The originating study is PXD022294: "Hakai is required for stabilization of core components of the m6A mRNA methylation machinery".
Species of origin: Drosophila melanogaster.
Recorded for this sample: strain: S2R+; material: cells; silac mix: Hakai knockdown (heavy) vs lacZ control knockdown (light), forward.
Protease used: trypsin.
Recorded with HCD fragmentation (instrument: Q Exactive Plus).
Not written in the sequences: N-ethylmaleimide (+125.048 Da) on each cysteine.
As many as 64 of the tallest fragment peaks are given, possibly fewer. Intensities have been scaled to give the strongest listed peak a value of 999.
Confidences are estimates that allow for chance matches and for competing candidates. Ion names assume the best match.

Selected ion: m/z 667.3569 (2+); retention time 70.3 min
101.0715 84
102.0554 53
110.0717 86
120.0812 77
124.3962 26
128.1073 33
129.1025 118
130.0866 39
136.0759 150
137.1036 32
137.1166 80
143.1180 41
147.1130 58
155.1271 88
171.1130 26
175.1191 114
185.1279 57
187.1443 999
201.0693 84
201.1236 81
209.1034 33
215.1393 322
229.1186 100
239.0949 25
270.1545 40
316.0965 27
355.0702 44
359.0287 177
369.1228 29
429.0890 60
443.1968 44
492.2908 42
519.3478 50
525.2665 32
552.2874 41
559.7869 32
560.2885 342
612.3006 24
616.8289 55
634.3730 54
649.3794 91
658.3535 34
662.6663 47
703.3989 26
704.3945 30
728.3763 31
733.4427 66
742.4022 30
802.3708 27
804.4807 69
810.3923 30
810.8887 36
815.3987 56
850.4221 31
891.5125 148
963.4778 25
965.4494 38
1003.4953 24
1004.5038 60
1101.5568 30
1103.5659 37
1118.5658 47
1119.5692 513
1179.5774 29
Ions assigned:
155.1271,y1 +K(+8.01)
270.1545,y2 +D
519.3478,y4 +K(+8.01)L
634.3730,y5 +D
733.4427,y6 +V
804.4807,y7 +A
891.5125,y8 +S
1119.5692,y9 +C
560.2885,y9++
616.8289,y10++ +I
215.1393,b2 +TI
443.1968,b3 +C
1179.5774,b10
137.1166,y1-H2O
1101.5568,y9-H2O
187.1443,a2
658.3535,prec-H2O++
143.1180,AV-CO internal
171.1130,AV internal
201.1236,LD-CO internal
229.1186,LD internal
316.0965,CS internal
What it could be:
  TICSAVDK(+8.01)LDK(+8.01) - 99%
Modified residues: a heavy SILAC label on K8 and a heavy SILAC label on K11
Molecular formula: C44[13C]12H96N10[15N]4O20S
Monoisotopic mass: 1332.6930 Da
Bonds covered: 9 of 10
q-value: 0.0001
Precursor neutral mass: 1332.699 Da
Order not shown by the fragments: K8-L9